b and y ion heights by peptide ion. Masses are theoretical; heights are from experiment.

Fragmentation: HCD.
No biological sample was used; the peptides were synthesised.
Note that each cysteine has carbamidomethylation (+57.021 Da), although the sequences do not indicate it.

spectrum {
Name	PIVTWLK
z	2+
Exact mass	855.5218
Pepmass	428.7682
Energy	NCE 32
#Peak m/z	abundance	Ion
147.113	28.3	y1
211.144	46.1	b2
260.197	34.2	y2
310.213	14.6	b3
411.260	12.3	b4
446.276	30.9	y3
547.324	38.2	y4
597.340	4.1	b5
646.392	100.0	y5
759.476	51.7	y6
}

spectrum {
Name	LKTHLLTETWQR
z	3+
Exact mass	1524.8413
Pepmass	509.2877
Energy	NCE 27
#Peak m/z	abundance	Ion
175.119	10.9	y1
240.650	2.4	b4++
242.186	6.5	b2
245.132	4.3	y3++
295.656	14.6	y4++
297.192	22.4	b5++
303.178	22.5	y2
353.734	39.1	b6++
404.258	21.5	b7++
410.701	7.4	y6++
467.243	4.3	y7++
468.779	20.7	b8++
480.293	26.6	b4
489.257	51.0	y3
519.303	7.6	b9++
590.305	85.7	y4
592.315	11.2	y9++
593.377	43.6	b5
612.343	1.7	b10++
642.838	41.5	y10++
706.461	15.7	b6
706.886	43.9	y11++
719.347	53.6	y5
807.509	5.6	b7
820.395	100.0	y6
933.479	26.9	y7
936.551	6.7	b8
1037.599	4.2	b9
1046.563	11.0	y8
}

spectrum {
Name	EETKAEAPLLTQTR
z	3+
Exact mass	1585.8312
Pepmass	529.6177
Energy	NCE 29
#Peak m/z	abundance	Ion
175.119	4.4	y1
253.140	4.3	y4++
259.092	3.7	b2
276.167	8.1	y2
309.682	3.2	y5++
380.180	0.8	b7++
404.225	22.0	y3
414.751	24.6	y7++
428.706	10.5	b8++
450.269	0.6	y8++
485.248	0.7	b9++
488.235	3.1	b4
505.273	100.0	y4
559.272	2.0	b5
614.356	0.9	y11++
618.357	95.4	y5
664.880	4.1	y12++
688.315	3.3	b6
731.441	28.6	y6
759.352	24.5	b7
828.494	12.2	y7
856.405	0.9	b8
899.531	0.8	y8
969.489	19.5	b9
1099.611	1.8	y10
}

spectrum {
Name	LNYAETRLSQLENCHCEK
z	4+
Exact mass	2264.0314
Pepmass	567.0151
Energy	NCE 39
#Peak m/z	abundance	Ion
147.113	88.1	y1
228.134	61.7	b2
276.155	8.1	y2
391.198	9.3	b3
424.163	11.2	y6++
436.186	100.0	y3
573.245	50.7	y4
591.277	9.8	b5
733.276	26.1	y5
837.888	18.6	y13++
847.319	48.4	y6
902.409	34.0	y14++
937.928	39.1	y15++
976.361	27.8	y7
1089.445	19.9	y8
}

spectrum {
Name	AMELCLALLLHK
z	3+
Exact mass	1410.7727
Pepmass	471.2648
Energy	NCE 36
#Peak m/z	abundance	Ion
147.113	9.6	y1
203.085	39.9	b2
284.172	100.0	y2
332.127	29.0	b3
397.256	40.2	y3
445.212	9.3	b4
484.292	5.9	y8++
510.340	34.9	y4
605.242	8.9	b5
623.424	37.1	y5
694.461	71.8	y6
807.545	18.9	y7
967.576	19.4	y8
}

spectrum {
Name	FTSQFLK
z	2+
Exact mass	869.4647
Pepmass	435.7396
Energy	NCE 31
#Peak m/z	abundance	Ion
147.113	50.4	y1
249.123	15.6	b2
260.197	24.0	y2
407.265	39.6	y3
464.214	10.6	b4
535.324	9.1	y4
622.356	100.0	y5
723.404	83.5	y6
}

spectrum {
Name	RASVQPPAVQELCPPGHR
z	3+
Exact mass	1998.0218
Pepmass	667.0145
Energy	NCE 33
#Peak m/z	abundance	Ion
158.092	4.6	b3++
175.119	56.2	y1
271.656	10.5	b5++
282.156	11.1	y5++
320.182	8.7	b6++
362.171	11.0	y6++
414.246	9.1	b4
453.761	13.0	b9++
466.252	14.2	y4
542.305	100.0	b5
563.305	76.6	y5
582.312	19.7	b11++
723.336	58.2	y6
729.370	29.8	y13++
807.447	45.4	b8
836.420	32.5	y7
906.516	30.3	b9
965.462	34.0	y8
1093.521	23.4	y9
1163.617	12.0	b11
1276.701	9.0	b12
}

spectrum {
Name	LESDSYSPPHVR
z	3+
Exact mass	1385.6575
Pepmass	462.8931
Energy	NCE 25
#Peak m/z	abundance	Ion
175.119	14.0	y1
206.127	1.1	y3++
243.134	68.9	b2
254.653	2.5	y4++
274.187	5.0	y2
303.180	42.2	y5++
330.166	2.1	b3
346.696	15.9	y6++
411.246	5.3	y3
428.227	6.8	y7++
471.743	23.0	y8++
508.299	31.0	y4
529.257	12.5	y9++
532.225	2.3	b5
572.773	91.5	y10++
605.352	100.0	y5
637.294	25.7	y11++
692.384	56.9	y6
855.447	10.6	y7
942.479	9.0	y8
1057.506	1.6	y9
}

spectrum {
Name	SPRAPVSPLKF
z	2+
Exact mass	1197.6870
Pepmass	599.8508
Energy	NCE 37
#Peak m/z	abundance	Ion
166.086	40.1	y1
185.092	5.9	b2
255.145	2.8	b5++
294.181	47.7	y2
304.679	1.7	b6++
341.193	10.8	b3
348.195	6.5	b7++
396.722	22.6	b8++
407.265	1.5	y3
412.230	10.9	b4
504.318	6.0	y4
509.283	3.1	b5
591.350	8.6	y5
608.352	25.1	b6
695.383	100.0	b7
792.436	6.8	b8
905.520	72.0	b9
1033.615	2.4	b10
}

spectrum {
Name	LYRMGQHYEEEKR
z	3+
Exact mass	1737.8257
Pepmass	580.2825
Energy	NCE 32
#Peak m/z	abundance	Ion
175.119	54.7	y1
303.214	67.3	y2
427.206	19.2	y6++
432.257	11.0	y3
433.256	8.3	b3
443.721	72.5	b7++
495.736	33.5	y7++
525.253	30.5	b8++
561.299	39.1	y4
589.774	19.4	b9++
621.318	8.2	b5
653.796	6.0	y10++
654.296	27.5	b10++
690.342	94.3	y5
718.817	14.9	b11++
731.846	4.4	y11++
749.376	90.7	b6
782.864	3.6	b12++
813.378	20.1	y12++
853.405	100.0	y6
886.435	37.4	b7
990.464	9.7	y7
}

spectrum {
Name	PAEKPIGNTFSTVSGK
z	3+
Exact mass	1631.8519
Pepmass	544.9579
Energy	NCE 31
#Peak m/z	abundance	Ion
147.113	24.7	y1
169.097	28.6	b2
204.134	19.0	y2
262.147	2.7	b5++
291.166	41.7	y3
298.140	16.5	b3
318.689	6.2	b6++
347.200	6.3	b7++
363.195	3.1	y7++
390.235	12.5	y4
404.222	6.2	b8++
413.719	2.5	y8++
426.235	16.2	b4
454.745	22.5	b9++
491.282	20.8	y5
523.287	17.9	b5
528.280	7.1	b10++
578.314	100.0	y6
604.320	25.0	y12++
622.320	4.0	b12++
636.372	8.1	b6
668.367	13.9	y13++
693.393	9.5	b7
725.383	52.5	y7
732.888	18.2	y14++
768.407	47.1	y15++
807.436	9.2	b8
826.430	18.3	y8
908.484	11.3	b9
940.473	4.3	y9
997.495	12.7	y10
1110.579	2.9	y11
1207.632	17.9	y12
}

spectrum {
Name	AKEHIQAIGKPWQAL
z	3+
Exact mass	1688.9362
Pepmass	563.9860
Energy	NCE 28
#Peak m/z	abundance	Ion
132.102	92.1	y1
200.139	14.6	b2
203.139	80.5	y2
329.182	10.3	b3
354.195	46.2	b6++
389.714	60.0	b7++
446.256	48.2	b8++
466.241	36.4	b4
538.814	11.3	b10++
579.325	50.3	b5
614.330	45.8	y5
680.380	23.6	b12++
681.388	11.4	y12++
707.383	26.3	b6
744.410	43.5	b13++
745.909	10.7	y13++
778.421	63.4	b7
779.928	47.3	b14++
799.446	100.0	y7
809.957	8.0	y14++
891.505	34.2	b8
912.530	30.1	y8
948.526	11.4	b9
983.567	37.2	y9
1076.621	11.6	b10
1111.626	6.2	y10
}

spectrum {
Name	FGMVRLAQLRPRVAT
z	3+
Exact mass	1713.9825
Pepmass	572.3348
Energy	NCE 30
#Peak m/z	abundance	Ion
120.066	100.0	y1
191.103	14.1	y2
205.097	20.1	b2
272.166	12.7	y5++
296.157	7.2	b5++
336.138	12.7	b3
506.307	11.8	y9++
543.325	48.4	y5
562.849	20.4	y10++
586.840	26.3	b10++
775.428	16.2	b7
}